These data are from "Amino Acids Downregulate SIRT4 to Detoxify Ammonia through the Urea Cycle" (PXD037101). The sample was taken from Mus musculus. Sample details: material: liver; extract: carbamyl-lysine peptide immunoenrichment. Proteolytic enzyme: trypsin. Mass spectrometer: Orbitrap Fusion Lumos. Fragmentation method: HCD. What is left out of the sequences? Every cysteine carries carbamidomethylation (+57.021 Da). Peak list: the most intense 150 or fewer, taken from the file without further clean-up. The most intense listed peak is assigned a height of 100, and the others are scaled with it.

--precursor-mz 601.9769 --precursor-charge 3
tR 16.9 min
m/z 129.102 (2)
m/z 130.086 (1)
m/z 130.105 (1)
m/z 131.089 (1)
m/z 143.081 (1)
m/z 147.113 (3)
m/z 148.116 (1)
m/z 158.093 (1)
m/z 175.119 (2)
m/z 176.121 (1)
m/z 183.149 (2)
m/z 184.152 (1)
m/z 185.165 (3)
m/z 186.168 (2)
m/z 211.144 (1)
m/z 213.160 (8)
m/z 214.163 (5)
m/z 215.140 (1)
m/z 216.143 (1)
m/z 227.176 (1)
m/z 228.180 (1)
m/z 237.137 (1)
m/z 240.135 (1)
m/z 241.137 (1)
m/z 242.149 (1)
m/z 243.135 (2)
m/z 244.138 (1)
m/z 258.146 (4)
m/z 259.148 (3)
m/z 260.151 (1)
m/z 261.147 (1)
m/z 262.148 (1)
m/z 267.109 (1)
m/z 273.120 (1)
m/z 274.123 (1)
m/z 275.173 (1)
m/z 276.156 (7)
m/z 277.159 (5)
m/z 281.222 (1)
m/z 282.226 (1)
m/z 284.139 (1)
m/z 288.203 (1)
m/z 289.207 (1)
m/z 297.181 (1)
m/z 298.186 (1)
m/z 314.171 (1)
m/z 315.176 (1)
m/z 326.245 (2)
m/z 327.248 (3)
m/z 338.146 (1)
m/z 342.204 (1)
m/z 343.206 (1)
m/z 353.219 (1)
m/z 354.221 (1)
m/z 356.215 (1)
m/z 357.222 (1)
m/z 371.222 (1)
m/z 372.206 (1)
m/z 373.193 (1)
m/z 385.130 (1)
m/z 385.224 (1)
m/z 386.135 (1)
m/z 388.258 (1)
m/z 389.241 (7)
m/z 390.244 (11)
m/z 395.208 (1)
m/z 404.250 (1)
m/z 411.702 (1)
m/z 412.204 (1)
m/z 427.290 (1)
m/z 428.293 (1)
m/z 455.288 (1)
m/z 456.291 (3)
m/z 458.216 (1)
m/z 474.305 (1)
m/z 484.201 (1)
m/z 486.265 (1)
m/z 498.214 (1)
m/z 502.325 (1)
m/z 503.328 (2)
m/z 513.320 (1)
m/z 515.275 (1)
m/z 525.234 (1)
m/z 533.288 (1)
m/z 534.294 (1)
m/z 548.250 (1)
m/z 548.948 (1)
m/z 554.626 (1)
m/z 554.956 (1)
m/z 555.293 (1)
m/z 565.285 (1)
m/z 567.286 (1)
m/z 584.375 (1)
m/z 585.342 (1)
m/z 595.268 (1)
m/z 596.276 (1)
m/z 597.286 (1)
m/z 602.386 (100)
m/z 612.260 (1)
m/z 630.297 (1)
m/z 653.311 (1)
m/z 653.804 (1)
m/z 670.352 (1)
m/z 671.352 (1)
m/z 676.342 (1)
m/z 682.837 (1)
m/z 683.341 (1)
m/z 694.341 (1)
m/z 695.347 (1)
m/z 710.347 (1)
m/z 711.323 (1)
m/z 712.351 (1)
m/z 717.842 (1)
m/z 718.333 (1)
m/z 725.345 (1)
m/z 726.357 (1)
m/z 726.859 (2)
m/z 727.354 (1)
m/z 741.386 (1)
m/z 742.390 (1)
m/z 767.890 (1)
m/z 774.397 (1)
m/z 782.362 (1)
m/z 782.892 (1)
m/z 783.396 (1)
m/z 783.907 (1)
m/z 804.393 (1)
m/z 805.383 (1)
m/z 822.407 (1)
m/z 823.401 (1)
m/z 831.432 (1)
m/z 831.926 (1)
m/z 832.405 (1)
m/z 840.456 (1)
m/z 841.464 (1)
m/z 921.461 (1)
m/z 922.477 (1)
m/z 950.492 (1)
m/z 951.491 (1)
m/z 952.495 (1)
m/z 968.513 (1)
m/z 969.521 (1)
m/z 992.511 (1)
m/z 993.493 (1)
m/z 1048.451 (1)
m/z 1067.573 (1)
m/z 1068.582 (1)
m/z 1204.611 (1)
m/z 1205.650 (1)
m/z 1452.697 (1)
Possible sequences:
1. AAPISCHVQVAHEKEK, probability 99%
Formula: C77H126N24O24S
Explained intensity: 14%
Bond coverage: 13 of 15
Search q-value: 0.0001
Source protein: Glucokinase regulatory protein (Gckr, Q91X44)
Location: 554-569
Protein's organism: Mus musculus
Neutral mass: 1802.909 Da
Annotation:
mz,ion
147.11,y1
276.16,y2
404.25,y3
533.29,y4
670.35,y5
741.39,y6
840.46,y7
968.51,y8
1067.57,y9
682.84,y11++
726.36,y12++
782.89,y13++
831.43,y14++
143.08,b2
240.14,b3
353.22,b4
129.10,y1-H2O
130.09,y1-NH3
258.15,y2-H2O
515.28,y4-H2O
950.49,y8-H2O
951.49,y8-NH3
717.84,y12-NH3++
774.40,y13-NH3++
822.41,y14-H2O++
338.15,internal-AHE
385.13,internal-SCH
484.20,internal-SCHV
498.21,internal-ISCH
595.27,internal-PISCH
130.11,y1-H2O iso1
131.09,y1-NH3 iso1
148.12,y1 iso1
386.14,internal-SCH iso1
534.29,y4 iso1
596.28,internal-PISCH iso1
671.35,y5 iso1
742.39,y6 iso1
841.46,y7 iso1
952.50,y8-NH3 iso1
969.52,y8 iso1
1068.58,y9 iso1